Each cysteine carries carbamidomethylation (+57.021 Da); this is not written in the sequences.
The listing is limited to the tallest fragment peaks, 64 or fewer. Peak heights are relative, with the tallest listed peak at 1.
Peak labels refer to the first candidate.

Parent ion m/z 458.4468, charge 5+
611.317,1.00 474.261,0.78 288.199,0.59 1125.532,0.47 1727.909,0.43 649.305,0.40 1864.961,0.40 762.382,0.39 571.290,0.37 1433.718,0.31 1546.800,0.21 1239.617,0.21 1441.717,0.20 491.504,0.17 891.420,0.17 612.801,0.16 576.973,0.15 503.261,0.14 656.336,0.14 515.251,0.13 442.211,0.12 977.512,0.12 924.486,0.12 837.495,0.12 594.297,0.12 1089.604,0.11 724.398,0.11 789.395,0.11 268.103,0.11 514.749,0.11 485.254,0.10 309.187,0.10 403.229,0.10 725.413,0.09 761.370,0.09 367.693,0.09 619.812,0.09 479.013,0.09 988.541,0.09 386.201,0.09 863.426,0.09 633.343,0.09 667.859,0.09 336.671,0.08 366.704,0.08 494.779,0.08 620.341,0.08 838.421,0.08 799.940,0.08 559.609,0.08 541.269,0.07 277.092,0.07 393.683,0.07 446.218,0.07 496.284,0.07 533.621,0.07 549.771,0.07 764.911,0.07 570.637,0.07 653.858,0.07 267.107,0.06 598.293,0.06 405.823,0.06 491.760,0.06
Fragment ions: 267.107 -> int(HE) | 288.199 -> y2 | 309.187 -> b3-H2O | 336.671 -> b6-H2O++ | 386.201 -> y3-NH3 | 403.229 -> y3 | 474.261 -> y4 | 485.254 -> int(EIEL) | 496.284 -> int(RPEI) | 533.621 -> y13+++ | 594.297 -> y5-NH3 | 611.317 -> y5 | 724.398 -> y6 | 799.940 -> y13++ | 837.495 -> y7 | 924.486 -> y15-NH3++ | 1433.718 -> b12-H2O | 1546.800 -> b13-H2O | 1727.909 -> y14 | 1864.961 -> y15
Call: QVVPHEHRPEIELLHADLR
Estimated probability: 99%
Lower-ranked matches: none
Precursor mass error: -9.1 ppm | Explained intensity: 46% | Bonds covered: 9 of 18 | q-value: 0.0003 | Protein: Laminin subunit alpha-5 (Lama5, Q61001) | Residues: 1666-1684 | Neutral mass: 2287.198 Da

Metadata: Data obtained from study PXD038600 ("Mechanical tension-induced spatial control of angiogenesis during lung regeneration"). Taxonomy: Mus musculus. Experimental condition: strain: C57BL/6; material: lung; extract: extracellular matrix. For digestion, trypsin was used. Acquisition was done on Q Exactive HF.